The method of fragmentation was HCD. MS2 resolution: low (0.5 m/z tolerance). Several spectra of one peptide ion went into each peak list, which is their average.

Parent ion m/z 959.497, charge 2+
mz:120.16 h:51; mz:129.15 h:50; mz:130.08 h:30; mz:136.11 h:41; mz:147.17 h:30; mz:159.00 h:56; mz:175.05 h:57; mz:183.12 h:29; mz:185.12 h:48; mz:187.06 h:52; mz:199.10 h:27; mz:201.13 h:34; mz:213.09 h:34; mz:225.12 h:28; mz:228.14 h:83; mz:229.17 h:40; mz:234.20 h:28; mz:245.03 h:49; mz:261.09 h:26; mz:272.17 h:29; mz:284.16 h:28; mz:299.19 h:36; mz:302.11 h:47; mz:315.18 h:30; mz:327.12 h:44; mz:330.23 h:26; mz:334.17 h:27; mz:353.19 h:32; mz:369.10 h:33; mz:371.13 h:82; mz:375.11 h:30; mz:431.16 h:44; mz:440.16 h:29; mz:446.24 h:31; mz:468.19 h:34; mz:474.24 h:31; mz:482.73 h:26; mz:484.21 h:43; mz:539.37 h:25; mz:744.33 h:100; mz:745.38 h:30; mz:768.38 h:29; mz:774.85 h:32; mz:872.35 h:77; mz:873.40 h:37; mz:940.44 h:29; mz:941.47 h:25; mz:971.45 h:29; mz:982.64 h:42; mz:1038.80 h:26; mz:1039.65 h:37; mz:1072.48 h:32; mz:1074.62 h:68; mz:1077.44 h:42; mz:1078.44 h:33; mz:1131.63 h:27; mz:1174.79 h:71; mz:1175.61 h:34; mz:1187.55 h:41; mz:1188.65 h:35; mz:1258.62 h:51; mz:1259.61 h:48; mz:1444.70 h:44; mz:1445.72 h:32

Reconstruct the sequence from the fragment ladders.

The 2+ precursor ion, m/z 959.497, has neutral mass 1916.979 Da.

y ions read from the C-terminal end; the starting point is water plus a proton (19.018):
y1 147.17: +128.15 = K/Q
y2 234.20: +87.03 = S
y3 371.13: +136.93 = H
y4 484.21: +113.08 = L/I
y6 744.33: +260.12 = a gap that may be E + M, or F + L/I, or L/I + M(+15.99), or P + Y (this step gives no order)
y? 872.35: +128.02 = a gap that may be K/Q, or A + G (this step gives no order)
y? 971.45: +99.10 = V
y? 1072.48: +101.03 = T
y? 1187.55: +115.07 = D
y? 1258.62: +71.07 = A
y? 1444.70: +186.08 = W
Final y -> MH+: 473.29 = a gap (residues unknown)

The b series goes from the N-terminus, and its starting value is a proton (1.007):
b? 228.14: +227.13 = a gap that may be A + R, or K/Q + V, or L/I + N (this step gives no order)
b? 327.12: +98.98 = V
b? 474.24: +147.12 = F

That gives (227.13 Da)VFWADTV(128.02 Da)(260.12 Da)LHS(K/Q); these steps do not settle the rest. I and L are not distinguished.

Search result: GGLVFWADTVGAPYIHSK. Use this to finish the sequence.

227.13: GGL, 227.127 by calculation
128.02: GA, 128.059 by calculation
260.12: PY, 260.116 by calculation
The whole peptide comes to 1916.978 Da, against 1916.979 measured.

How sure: 0.99
Ions assigned: y1 +K (147.17), y2 +S (234.20), y3 +H (371.13), y4 +I (484.21), y6 +PY (744.33), y8 +GA (872.35), y9 +V (971.45), y10 +T (1072.48), y11 +D (1187.55), y12 +A (1258.62), y13 +W (1444.70), b3 +GGL (228.14), b4 +V (327.12), b5 +F (474.24), a4 (299.19), a5 (446.24), F immonium (120.16), Y immonium (136.11), W immonium (159.00), y6 iso1 (745.38), y8 iso1 (873.40), y11 iso1 (1188.65), y12 iso1 (1259.61), y13 iso1 (1445.72)